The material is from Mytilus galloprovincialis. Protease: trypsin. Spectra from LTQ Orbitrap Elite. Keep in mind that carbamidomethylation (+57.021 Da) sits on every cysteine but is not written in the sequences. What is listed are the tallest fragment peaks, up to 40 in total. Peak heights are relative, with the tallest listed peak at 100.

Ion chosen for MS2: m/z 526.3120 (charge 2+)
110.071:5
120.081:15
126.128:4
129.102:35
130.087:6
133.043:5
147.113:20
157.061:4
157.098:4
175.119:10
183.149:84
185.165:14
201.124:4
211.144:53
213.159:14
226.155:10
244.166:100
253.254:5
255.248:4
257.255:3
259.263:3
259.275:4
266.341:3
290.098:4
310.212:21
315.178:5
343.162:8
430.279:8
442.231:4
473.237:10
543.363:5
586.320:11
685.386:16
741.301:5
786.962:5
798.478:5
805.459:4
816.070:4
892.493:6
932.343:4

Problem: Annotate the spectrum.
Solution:
- 129.102: a2
- 130.087: y1-NH3
- 147.113: y1
- 157.098: b2
- 183.149: int PI-CO
- 185.165: int IV-CO
- 211.144: int PI
- 213.159: int IV
- 226.155: a3
- 244.166: y2
- 310.212: int VPI
- 343.162: int LGGD
- 473.237: y5
- 586.320: y6
- 685.386: y7
- 798.478: y8

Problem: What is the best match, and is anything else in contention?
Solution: GVPIVLGGDPK - 99%

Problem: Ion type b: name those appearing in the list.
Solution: b2.

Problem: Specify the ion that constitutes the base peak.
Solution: m/z: 244.166 | Ion: y2 | Description: the last 2 residues (PK), charge 1+